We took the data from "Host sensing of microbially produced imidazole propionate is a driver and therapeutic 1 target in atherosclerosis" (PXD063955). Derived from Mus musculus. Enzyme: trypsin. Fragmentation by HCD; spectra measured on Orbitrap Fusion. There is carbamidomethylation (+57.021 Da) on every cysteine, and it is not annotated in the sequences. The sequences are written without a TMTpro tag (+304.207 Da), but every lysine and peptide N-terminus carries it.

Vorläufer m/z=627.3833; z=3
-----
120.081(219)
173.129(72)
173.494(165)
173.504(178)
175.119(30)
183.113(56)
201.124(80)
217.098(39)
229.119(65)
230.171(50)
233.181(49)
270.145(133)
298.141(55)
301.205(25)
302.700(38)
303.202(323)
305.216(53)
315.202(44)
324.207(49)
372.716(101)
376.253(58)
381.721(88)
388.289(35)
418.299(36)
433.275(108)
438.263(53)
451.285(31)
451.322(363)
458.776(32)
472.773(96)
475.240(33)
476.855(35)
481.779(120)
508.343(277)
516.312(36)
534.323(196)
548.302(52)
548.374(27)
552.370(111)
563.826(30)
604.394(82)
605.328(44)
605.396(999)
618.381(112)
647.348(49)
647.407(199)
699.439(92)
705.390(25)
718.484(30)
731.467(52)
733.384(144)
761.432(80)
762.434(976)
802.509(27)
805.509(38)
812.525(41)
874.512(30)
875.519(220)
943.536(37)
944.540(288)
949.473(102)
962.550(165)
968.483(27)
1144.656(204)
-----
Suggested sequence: AGTLDLSLSLPGK
Probability correct: 0.99
Close rivals: nothing close
Elemental formula: C72[13C]14H148N16[15N]4O25
Theoretical neutral mass: 1879.1276 Da
Error: +0.3 ppm
Explained intensity: 63%
Cleavages seen: 12 of 12
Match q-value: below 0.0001
Protein match: Thrombospondin-1 (Thbs1, P35441)
Residues: 125-137
Peak annotations:
- y3, 605.396
- b5, 762.434
- y1, 451.322
- y3 2+, 303.202
- b7-H2O, 944.540
- y2, 508.343
- b6, 875.519
- b9-H2O, 1144.656
- b4, 647.407
- b3, 534.323
- b7, 962.550
- b2, 433.275
- int LS, 201.124
- int LS-CO, 173.129
- int LD, 229.119
- b1, 376.253
- int LS-H2O, 183.113
- tag ion, 305.216
- y5, 805.509
- b3-H2O, 516.312
- y6-NH3 2+, 451.285
- y4, 718.484